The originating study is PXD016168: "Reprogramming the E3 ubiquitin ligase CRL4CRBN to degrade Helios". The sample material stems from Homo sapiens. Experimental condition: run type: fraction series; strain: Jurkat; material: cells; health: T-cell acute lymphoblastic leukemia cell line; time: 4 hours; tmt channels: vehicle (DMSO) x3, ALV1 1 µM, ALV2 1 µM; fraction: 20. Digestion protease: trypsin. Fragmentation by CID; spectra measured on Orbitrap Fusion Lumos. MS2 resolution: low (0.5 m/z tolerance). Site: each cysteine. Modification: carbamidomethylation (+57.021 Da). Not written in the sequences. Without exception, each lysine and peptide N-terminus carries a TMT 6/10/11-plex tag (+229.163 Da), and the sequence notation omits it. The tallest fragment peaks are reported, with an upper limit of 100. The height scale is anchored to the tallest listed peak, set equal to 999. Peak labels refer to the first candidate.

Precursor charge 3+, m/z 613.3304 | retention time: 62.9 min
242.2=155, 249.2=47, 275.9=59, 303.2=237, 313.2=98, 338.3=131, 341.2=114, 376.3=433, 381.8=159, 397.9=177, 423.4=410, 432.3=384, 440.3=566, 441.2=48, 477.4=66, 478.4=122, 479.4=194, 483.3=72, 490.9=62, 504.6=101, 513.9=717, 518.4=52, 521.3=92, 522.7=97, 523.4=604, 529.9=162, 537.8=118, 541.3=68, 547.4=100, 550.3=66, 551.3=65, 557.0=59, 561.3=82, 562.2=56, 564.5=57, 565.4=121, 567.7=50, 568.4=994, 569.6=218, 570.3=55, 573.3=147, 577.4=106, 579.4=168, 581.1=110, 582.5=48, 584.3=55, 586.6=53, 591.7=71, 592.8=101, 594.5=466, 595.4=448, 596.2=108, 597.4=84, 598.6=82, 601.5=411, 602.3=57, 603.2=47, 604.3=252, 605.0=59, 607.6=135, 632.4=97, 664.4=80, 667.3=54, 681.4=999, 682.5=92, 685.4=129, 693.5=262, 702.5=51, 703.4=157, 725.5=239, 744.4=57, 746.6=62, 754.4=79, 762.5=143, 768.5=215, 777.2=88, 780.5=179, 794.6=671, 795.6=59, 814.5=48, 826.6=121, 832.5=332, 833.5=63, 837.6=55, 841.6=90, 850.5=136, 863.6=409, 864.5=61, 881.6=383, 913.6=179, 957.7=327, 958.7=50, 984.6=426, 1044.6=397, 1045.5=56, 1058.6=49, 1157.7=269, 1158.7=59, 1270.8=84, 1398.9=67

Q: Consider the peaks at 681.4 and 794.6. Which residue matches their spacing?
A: The residue mass of leucine or isoleucine (L/I) is 113.1, which matches the gap of 113.2.

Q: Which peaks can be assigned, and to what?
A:
* 303.2 = y2
* 440.3 = y3
* 568.4 = y4
* 681.4 = y5
* 794.6 = y6
* 397.9 = y6++
* 957.7 = y7
* 479.4 = y7++
* 1058.6 = y8
* 529.9 = y8++
* 573.3 = y9++
* 754.4 = y12++
* 478.4 = b2
* 565.4 = b3
* 693.5 = b4
* 780.5 = b5
* 881.6 = b6
* 1044.6 = b7
* 1157.7 = b8
* 579.4 = b8++
* 1270.8 = b9
* 1398.9 = b10
* 768.5 = b11++
* 832.5 = b12++
* 550.3 = y4-H2O
* 664.4 = y5-NH3
* 564.5 = y9-H2O++
* 547.4 = b3-H2O
* 762.5 = b5-H2O
* 863.6 = b6-H2O
* 432.3 = b6-H2O++
* 513.9 = b7-H2O++
* 607.6 = prec-H2O+++
* 682.5 = y5 isotope
* 795.6 = y6 isotope
* 958.7 = y7 isotope
* 1045.5 = b7 isotope
* 1158.7 = b8 isotope

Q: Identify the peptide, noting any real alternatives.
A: TFSQSTYLIQHQR
Estimated probability: 99%
Other possibilities: none close

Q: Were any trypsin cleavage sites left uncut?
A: Missed cleavages: none.